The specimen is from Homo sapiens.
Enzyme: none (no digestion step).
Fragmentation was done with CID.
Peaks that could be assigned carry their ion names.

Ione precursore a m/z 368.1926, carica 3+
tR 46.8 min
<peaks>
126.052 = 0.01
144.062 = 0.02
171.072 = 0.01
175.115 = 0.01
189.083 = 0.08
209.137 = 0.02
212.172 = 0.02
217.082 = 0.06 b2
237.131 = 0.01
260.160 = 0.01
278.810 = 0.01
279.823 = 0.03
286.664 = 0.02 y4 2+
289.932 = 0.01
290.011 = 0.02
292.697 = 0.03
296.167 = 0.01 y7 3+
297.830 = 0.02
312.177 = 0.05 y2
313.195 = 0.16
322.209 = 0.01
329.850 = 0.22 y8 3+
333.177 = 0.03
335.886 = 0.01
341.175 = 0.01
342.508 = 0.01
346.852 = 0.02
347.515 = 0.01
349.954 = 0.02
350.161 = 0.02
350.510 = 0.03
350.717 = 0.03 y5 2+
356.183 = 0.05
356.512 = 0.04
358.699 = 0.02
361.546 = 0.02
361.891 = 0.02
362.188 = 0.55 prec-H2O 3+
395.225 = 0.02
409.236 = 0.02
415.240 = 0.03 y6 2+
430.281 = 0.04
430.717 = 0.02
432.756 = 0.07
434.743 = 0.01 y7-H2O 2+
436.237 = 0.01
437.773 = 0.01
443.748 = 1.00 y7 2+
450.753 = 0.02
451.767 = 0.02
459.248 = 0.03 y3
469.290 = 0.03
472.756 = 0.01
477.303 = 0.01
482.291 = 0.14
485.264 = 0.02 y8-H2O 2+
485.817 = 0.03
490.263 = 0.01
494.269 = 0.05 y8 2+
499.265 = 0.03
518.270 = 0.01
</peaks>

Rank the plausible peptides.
{"DTGEKLFHR": "99%"}